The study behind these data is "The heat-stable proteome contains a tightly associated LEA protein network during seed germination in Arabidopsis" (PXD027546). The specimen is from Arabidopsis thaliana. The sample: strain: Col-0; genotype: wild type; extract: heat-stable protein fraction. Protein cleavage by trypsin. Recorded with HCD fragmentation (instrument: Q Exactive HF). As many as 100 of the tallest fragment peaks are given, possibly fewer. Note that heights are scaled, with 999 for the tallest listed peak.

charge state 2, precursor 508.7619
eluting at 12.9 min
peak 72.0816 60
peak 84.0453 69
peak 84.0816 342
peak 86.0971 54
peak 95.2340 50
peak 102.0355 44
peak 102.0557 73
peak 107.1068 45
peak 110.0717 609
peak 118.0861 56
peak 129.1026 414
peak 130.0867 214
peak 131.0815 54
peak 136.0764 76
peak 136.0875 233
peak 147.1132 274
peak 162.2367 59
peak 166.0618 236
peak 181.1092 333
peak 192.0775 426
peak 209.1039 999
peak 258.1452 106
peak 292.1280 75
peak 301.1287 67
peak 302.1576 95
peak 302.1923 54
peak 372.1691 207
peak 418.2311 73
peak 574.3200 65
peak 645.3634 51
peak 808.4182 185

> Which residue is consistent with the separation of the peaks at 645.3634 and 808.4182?
Difference 163.0548, in line with tyrosine (Y) (residue mass 163.0633).

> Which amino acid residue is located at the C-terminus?
That is lysine (K).

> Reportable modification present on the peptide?
None to report.

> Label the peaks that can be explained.
y1+ +K 147.1132, y4+ +AAE 418.2311, y6+ +GV 574.3200, y7+ +A 645.3634, y8+ +Y 808.4182, b2+ +AH 209.1039, b3+ +Y 372.1691, y1-H2O+ 129.1026, y1-NH3+ 130.0867, y2-H2O+ 258.1452, a2+ 181.1092, int. YAG 292.1280, int. HY 301.1287, immonium V 72.0816, immonium E-H2O 84.0453, immonium K-NH3 84.0816, immonium E 102.0557, immonium H 110.0717, immonium Y 136.0764

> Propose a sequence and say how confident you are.
AHYAGVAAEK
Match confidence: 0.99

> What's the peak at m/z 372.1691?
The peak at m/z 372.1691 comes from b3+, that is, the first 3 residues (AHY), charge 1+.

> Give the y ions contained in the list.
y1, y4, y6, y7 and y8.